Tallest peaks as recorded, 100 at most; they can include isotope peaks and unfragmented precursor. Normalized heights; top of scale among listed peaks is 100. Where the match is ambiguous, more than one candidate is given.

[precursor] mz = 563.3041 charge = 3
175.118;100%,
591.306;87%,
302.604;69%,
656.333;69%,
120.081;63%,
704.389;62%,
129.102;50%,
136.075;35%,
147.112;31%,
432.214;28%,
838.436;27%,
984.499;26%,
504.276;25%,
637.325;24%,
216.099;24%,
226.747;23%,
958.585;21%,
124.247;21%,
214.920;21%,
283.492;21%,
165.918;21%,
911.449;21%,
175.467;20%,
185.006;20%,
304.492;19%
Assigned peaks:
mz,ion
175.118,y1 +R
504.276,y4 +TLD
591.306,y5 +S
704.389,y6 +L
656.333,b5
984.499,b8 +LSQ
838.436,b7-H2O
Top hit: IRQEELSQLSTLDR
Match probability: 90%
Other contenders: nothing close
Mods: none
Formula: C70H122N22O26
Monoisotopic mass: 1686.8901 Da
Precursor mass error: +0.2 ppm
Cleavages seen: 5 of 13
Order taken from the database: I1-E5, L6-Q8, T11-D13

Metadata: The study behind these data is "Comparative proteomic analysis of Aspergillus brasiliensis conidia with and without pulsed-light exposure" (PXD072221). The sample was obtained from Aspergillus brasiliensis CBS 101740. Experimental condition: strain: CBS 101740; material: conidia; treatment: untreated control; dose: 0 J/cm2. Proteolysis was carried out with trypsin. Recorded on Q Exactive HF.